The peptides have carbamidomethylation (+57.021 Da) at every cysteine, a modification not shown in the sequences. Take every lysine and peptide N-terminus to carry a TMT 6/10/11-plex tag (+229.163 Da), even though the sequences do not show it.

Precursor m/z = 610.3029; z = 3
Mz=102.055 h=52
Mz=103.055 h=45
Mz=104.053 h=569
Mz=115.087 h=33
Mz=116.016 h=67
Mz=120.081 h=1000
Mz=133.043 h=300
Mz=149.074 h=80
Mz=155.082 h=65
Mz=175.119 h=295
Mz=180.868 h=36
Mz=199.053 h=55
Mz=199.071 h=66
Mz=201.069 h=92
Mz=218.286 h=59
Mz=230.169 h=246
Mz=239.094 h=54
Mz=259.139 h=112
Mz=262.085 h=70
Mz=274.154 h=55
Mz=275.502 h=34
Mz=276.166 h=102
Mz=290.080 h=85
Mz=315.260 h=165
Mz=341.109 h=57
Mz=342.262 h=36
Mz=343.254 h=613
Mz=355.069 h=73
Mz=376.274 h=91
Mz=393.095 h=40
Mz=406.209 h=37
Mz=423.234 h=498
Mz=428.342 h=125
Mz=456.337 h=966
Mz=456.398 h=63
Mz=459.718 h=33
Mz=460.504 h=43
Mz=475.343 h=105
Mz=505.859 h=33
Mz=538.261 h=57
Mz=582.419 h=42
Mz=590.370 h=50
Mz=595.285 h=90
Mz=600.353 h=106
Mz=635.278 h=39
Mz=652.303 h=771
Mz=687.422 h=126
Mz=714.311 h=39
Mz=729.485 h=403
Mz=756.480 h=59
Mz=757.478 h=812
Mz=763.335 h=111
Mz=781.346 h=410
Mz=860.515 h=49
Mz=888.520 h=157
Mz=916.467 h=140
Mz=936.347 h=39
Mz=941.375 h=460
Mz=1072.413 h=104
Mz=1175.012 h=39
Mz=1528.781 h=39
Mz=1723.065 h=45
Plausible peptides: {"IIPGFMCQ[Deamidated]GGDFTR": "99%"}
Elemental formula: C78[13C]4H126N19[15N]O23S2; Calculated monoisotopic mass: 1827.8851 Da; Mass error: +1.0 ppm; Share of listed intensity explained: 81%; Bonds covered: 11 of 13; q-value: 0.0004; Stretches of unproven order: P3-F5
Fragment matches:
120.081 → immonium F
456.337 → b_2
757.478 → b_5
652.303 → y_6
343.254 → b_1
104.053 → immonium M
423.234 → y_3
941.375 → y_8
781.346 → y_7
729.485 → a_5
133.043 → immonium C(cam)
175.119 → y_1
230.169 → cleaved tag
315.260 → a_1
888.520 → b_6
428.342 → a_2
259.139 → y_2-NH3
763.335 → y_7-H2O
1072.413 → y_9
276.166 → y_2
595.285 → y_5
290.080 → internal-CQ[Deamidated]
262.085 → internal-CQ[Deamidated]-CO
155.082 → internal-PG
538.261 → y_4
635.278 → y_6-NH3
406.209 → y_3-NH3

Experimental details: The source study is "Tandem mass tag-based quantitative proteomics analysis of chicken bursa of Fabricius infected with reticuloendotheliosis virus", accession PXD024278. Species sampled: Gallus gallus. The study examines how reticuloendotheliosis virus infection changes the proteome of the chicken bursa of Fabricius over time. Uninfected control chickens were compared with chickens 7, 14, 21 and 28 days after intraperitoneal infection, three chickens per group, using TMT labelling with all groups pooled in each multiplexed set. Recorded for this sample: strain: specific-pathogen-free chicken; material: bursa of Fabricius; fraction: 5. Digestion was done with trypsin. Tandem mass spectra were obtained on Q Exactive Plus by means of HCD fragmentation.